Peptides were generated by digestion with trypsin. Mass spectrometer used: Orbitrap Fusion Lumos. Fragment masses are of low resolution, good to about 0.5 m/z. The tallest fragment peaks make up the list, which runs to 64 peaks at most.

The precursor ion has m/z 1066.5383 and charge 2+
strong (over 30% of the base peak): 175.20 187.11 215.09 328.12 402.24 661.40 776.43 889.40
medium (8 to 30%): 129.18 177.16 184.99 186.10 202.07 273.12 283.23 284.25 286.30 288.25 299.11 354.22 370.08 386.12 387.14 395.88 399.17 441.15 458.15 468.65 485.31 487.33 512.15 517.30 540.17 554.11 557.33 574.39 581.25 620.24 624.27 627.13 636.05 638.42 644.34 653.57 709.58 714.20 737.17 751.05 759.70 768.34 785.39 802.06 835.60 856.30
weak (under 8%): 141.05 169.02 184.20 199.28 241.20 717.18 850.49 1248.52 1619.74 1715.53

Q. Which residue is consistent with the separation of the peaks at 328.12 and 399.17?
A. With a residue mass of 71.04, alanine (A) matches the gap of 71.05.

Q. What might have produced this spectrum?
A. DVIANSNAVLMDLDSGDVKR - very strong

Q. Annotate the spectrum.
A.
b3	328.12
y3	402.24
y6	661.40
y8	889.40
b2	215.09
y1	175.20
a2	187.11
y7	776.43
b8	785.39
b8-NH3	768.34
y4	517.30
b4	399.17
y5-NH3	557.33
y6-NH3	644.34
b7	714.20
a5	485.31
y5	574.39
y15	1619.74
y11	1248.52

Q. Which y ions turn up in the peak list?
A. y1, y3, y4, y5, y6, y7, y8, y11 and y15.

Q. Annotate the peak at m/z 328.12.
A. m/z 328.12 corresponds to b3, i.e. the first 3 residues (DVI), charge 1+.

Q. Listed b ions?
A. b2, b3, b4, b7 and b8.